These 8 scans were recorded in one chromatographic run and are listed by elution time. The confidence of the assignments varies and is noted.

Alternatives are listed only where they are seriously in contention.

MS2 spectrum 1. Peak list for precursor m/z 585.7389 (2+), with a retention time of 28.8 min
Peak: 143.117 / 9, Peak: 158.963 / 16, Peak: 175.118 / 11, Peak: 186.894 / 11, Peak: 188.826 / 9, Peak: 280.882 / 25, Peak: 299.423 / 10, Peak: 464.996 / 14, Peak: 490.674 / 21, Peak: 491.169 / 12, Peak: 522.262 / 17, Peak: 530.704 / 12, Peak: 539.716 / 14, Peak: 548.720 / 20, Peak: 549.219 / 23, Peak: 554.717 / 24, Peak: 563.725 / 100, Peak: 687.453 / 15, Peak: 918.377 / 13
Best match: none found

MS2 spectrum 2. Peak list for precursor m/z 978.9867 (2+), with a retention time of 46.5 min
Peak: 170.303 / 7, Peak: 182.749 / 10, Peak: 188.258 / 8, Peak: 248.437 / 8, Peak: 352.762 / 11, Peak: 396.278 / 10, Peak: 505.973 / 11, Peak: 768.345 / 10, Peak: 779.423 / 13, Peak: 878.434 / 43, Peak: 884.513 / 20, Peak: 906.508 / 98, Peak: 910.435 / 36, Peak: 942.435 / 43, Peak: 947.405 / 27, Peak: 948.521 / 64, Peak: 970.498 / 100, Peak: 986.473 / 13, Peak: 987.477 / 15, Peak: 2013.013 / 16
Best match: no confident match

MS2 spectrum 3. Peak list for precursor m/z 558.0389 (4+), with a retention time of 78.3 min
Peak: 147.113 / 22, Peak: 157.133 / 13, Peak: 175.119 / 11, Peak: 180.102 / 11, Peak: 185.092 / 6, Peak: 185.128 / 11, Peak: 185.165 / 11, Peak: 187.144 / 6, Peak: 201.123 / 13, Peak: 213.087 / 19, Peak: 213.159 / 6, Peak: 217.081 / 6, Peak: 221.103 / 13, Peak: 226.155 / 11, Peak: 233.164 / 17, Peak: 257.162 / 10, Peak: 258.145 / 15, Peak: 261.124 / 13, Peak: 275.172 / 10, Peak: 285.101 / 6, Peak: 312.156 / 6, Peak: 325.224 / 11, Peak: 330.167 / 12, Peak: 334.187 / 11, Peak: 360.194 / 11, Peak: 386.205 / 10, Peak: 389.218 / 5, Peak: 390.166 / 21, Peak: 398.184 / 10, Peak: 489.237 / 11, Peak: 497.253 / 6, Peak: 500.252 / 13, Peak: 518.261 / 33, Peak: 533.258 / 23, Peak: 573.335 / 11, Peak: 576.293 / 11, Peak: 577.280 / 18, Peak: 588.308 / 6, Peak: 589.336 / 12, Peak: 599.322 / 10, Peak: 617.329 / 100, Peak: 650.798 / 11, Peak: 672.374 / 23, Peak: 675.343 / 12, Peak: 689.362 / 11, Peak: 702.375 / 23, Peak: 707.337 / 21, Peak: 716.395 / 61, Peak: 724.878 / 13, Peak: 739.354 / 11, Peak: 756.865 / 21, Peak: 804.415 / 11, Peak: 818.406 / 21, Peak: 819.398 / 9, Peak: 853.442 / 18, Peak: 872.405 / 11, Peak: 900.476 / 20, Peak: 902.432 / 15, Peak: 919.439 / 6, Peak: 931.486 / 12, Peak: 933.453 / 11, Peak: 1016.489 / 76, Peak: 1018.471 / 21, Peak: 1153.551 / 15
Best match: no confident match

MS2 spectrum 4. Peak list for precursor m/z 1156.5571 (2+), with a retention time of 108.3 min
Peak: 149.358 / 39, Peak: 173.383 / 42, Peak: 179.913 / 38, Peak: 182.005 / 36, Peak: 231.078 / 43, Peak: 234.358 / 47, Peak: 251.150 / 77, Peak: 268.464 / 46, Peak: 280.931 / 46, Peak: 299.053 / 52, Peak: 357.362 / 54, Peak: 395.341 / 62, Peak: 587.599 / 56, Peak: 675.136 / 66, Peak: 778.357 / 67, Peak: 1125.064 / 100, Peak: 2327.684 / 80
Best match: no reliable match

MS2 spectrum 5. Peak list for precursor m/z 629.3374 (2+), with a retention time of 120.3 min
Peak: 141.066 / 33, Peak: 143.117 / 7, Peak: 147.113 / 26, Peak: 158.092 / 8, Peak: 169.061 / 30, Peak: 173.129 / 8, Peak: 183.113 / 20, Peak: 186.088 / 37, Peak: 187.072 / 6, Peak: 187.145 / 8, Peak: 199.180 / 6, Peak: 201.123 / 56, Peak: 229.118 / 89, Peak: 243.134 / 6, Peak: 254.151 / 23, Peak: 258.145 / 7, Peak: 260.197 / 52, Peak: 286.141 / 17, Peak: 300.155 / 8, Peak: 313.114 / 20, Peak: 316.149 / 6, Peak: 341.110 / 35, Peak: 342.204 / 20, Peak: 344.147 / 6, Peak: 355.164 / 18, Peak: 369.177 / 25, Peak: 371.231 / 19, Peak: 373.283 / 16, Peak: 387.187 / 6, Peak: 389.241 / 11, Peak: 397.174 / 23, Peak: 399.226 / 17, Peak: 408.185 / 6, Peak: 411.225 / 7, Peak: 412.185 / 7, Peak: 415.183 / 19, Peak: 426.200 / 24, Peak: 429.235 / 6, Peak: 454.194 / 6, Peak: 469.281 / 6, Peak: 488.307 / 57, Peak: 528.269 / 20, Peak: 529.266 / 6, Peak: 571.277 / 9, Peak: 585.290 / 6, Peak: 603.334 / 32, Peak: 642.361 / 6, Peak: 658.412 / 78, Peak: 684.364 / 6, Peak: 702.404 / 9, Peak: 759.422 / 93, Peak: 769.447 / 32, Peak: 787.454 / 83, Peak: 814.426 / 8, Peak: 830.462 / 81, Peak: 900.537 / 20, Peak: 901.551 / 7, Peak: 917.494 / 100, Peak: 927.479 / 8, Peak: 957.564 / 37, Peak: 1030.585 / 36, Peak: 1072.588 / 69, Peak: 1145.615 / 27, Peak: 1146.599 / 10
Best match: unidentified

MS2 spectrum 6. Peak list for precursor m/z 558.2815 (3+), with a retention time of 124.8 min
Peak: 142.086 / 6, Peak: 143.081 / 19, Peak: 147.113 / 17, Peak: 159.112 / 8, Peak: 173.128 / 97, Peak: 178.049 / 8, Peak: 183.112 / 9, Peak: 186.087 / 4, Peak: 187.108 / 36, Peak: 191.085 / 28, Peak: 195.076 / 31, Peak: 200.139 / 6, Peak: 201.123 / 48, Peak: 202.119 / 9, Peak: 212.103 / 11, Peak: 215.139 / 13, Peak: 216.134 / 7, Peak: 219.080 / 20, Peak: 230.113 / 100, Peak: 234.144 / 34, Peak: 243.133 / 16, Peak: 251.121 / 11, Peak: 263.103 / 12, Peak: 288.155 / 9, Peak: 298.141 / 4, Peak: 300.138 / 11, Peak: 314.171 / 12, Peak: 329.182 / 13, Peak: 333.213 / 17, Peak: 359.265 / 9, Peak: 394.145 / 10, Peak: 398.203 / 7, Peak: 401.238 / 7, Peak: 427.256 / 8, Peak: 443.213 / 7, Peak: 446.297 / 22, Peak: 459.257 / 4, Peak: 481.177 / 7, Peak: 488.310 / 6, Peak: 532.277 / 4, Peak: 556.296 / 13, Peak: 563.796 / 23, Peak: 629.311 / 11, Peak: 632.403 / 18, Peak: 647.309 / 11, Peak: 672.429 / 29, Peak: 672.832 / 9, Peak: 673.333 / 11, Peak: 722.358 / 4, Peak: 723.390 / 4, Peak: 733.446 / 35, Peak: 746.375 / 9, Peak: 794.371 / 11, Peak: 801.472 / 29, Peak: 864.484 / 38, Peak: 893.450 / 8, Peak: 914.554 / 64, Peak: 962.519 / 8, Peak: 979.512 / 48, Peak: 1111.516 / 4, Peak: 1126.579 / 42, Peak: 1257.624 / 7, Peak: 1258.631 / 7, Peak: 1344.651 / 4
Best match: not identified
Several fragments fit a peptide of similar m/z: TVLEIAELVK (2+), giving y1 147.113, b2 201.123, y3 359.265, y4 488.310, y6 672.429, y7 801.472, y8 914.554

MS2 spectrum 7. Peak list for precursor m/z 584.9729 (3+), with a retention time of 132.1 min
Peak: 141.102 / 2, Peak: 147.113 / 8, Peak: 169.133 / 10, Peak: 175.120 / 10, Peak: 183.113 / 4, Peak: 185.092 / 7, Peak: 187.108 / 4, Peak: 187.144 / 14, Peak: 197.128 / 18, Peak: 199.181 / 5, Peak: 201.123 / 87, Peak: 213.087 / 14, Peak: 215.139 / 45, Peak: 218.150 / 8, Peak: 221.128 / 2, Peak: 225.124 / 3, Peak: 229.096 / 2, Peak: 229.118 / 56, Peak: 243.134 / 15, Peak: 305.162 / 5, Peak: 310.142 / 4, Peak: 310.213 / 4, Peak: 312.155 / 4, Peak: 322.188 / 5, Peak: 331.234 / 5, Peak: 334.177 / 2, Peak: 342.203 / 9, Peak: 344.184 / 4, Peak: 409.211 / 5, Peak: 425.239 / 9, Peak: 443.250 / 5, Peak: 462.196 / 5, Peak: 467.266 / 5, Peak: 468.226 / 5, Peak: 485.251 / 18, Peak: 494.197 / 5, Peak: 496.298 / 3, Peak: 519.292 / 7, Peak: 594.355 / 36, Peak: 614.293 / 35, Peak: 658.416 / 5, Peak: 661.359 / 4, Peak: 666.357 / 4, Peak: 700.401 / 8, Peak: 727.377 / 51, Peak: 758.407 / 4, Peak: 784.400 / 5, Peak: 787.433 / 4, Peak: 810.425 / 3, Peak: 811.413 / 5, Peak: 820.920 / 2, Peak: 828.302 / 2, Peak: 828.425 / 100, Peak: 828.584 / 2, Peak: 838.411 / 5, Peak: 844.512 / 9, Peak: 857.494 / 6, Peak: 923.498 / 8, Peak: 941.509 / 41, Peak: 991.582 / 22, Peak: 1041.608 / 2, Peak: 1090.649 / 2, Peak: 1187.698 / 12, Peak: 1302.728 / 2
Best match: unassigned

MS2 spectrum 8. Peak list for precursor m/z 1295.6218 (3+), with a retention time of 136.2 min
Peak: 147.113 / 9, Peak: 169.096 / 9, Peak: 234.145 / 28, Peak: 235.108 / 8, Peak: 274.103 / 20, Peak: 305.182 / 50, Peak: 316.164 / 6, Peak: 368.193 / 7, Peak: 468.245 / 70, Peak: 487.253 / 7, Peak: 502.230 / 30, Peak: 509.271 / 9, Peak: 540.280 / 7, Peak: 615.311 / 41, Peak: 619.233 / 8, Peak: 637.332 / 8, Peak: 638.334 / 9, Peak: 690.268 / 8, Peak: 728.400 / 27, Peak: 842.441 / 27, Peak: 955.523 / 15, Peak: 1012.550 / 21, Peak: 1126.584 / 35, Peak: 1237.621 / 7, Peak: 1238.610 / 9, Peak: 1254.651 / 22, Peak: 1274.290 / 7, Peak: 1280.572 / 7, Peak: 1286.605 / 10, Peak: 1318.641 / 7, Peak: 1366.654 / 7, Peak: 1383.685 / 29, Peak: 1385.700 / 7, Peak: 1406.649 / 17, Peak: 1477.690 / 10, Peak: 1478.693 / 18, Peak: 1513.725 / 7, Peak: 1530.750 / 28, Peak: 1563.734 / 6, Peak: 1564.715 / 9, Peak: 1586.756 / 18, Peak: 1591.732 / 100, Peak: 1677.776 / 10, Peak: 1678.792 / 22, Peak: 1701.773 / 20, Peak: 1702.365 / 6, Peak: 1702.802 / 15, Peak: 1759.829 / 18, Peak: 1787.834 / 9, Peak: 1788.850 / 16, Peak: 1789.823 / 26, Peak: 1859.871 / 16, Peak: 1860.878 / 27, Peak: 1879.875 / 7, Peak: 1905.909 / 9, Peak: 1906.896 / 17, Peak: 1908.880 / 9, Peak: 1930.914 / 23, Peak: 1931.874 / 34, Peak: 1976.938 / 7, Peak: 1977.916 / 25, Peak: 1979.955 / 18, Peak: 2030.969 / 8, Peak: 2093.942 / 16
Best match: unassigned

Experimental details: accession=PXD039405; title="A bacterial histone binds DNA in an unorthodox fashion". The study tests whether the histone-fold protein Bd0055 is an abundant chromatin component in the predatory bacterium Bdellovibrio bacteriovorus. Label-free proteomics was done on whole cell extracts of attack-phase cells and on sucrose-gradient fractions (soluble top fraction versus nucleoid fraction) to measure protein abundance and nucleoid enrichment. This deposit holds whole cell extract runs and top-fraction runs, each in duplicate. Protease for the digest: trypsin. The method of fragmentation was HCD.